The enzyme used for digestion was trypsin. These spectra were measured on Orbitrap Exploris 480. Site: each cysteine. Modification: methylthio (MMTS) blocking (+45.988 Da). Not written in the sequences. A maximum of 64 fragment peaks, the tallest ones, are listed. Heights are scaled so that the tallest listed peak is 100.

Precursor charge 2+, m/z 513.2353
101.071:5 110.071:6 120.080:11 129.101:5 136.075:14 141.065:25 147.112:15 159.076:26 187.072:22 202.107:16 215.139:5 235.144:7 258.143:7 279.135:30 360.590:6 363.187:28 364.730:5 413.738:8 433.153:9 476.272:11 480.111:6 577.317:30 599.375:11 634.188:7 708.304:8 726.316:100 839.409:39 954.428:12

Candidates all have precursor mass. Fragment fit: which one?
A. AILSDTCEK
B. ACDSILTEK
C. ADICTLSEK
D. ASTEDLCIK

(C)
Looking at matched b and y ions, we get 2 for A, 2 for B, 8 for C and 3 for D.

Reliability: 99%
Marked peaks:
129.10 y1-H2O
147.11 y1
159.08 a2
187.07 b2
215.14 TL internal
258.14 y2-H2O
363.19 y3
476.27 y4
577.32 y5
708.30 y6-H2O
726.32 y6
839.41 y7
954.43 y8